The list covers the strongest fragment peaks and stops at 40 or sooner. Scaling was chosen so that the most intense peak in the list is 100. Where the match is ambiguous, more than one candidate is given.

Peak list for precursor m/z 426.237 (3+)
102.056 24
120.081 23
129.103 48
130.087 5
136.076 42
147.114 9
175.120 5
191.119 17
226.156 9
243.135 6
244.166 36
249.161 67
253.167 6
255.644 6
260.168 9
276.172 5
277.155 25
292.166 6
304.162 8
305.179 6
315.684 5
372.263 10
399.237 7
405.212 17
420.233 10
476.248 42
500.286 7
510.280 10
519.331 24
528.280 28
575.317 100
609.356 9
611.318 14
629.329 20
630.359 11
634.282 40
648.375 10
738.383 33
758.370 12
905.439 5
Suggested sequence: LREETEFKPK [99%]
Mods: none; Molecular formula: C57H93N15O18; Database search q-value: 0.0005; Source protein: Glucose-1-phosphate cytidylyl-transferase (DVU_0072, Q72FZ1); Protein's organism: Nitratidesulfovibrio vulgaris; Measured neutral mass: 1275.689 Da; Stretches of unproven order: L1-E3
Peak annotations:
147.114 y1
244.166 y2
372.263 y3
519.331 y4
260.168 y4 2+
648.375 y5
399.237 b3
528.280 b4
629.329 b5
758.370 b6
905.439 b7
129.103 y1-H2O
130.087 y1-NH3
226.156 y2-H2O
630.359 y5-H2O
315.684 y5-H2O 2+
253.167 b2-NH3
191.119 b3-H2O 2+
611.318 b5-H2O
500.286 a4
420.233 prec-H2O 3+
102.056 E immonium
120.081 F immonium

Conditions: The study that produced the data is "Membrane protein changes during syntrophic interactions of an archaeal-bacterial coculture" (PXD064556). Organisms in this study: Nitratidesulfovibrio vulgaris str. Hildenborough and Methanococcus maripaludis S2. Conditions of this sample: material: whole cells; medium: CCMA medium, anaerobic, 37 °C; time: stationary phase. Digestion: trypsin. Data were collected with HCD fragmentation on Orbitrap Exploris 480.